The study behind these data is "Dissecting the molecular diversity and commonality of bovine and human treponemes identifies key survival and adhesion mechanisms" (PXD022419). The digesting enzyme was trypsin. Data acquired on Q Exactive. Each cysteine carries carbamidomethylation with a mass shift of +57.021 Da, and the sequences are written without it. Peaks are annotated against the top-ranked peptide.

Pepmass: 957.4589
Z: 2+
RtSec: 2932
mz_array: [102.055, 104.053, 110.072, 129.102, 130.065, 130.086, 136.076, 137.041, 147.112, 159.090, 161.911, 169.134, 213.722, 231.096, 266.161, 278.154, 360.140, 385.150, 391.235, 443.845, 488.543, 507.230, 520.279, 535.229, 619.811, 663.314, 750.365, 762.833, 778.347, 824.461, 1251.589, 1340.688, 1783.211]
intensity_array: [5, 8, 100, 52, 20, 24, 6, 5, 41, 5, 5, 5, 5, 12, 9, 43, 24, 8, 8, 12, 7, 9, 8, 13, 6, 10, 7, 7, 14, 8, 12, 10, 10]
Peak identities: 147.112 y(1) +K, 278.154 y(2) +M, 391.235 y(3) +L, 520.279 y(4) +E, 750.365 y(6) +TE, 1251.589 y(10), 535.229 b(5), 663.314 b(6) +K, 778.347 b(7) +D, 129.102 y(1)-H2O, 130.086 y(1)-NH3, 507.230 a(5), 231.096 internal-TE, 266.161 internal-HK, 360.140 internal-TEE, 102.055 imm(E), 104.053 imm(M), 110.072 imm(H), 159.090 imm(W)
Best match: [-17.0265]-QNATHKDWTVTEELMK
ID confidence: 99%
Modifications: cyclisation to pyroglutamate on the N-terminus
Calculated monoisotopic mass: 1912.8989 Da
Explained intensity: 78%
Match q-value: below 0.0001
Precursor neutral mass: 1912.903 Da